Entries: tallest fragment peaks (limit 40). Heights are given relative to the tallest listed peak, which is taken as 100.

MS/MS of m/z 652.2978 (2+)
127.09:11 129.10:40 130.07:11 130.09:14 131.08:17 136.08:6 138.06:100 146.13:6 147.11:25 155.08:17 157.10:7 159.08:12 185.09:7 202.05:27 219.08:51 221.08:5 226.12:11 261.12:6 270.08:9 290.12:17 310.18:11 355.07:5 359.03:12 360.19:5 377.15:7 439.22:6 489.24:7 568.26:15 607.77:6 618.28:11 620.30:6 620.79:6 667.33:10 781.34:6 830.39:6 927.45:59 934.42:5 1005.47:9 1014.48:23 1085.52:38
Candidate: AM(ox)ASPYVEEYK, confident
PTMs: oxidation on M2
Calculated monoisotopic mass: 1302.5802 Da
Mass error: +0.6 ppm
Backbone bonds with an ion: 9 of 10
Organism: Dicentrarchus labrax
Fragment matches: 927.45: y7, 219.08: b2, 129.10: y1-H2O, 1085.52: y9, 147.11: y1, 1014.48: y8, 290.12: b3, 155.08: b2-CH4SO, 131.08: int(AS-CO), 568.26: y4, 130.09: y1-NH3, 159.08: int(AS), 310.18: y2, 226.12: b3-CH4SO, 618.28: int(PYVEE), 667.33: y5, 185.09: int(SP), 489.24: int(PYVE), 377.15: b4, 157.10: int(SP-CO), 261.12: int(PY), 830.39: y6, 439.22: y3, 136.08: Y immonium, 607.77: y10-H2O++, 620.30: parent-CH4SO++, 781.34: int(PYVEEY), 360.19: int(PYV)

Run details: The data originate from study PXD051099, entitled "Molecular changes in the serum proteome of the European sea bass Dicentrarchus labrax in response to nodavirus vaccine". Sampled organism(s): Dicentrarchus labrax. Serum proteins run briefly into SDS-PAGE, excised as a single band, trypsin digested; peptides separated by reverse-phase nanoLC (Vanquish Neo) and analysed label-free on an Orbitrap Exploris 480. The sample: material: blood serum. The proteins underwent trypsin digestion. Instrument for these spectra: Orbitrap Exploris 480.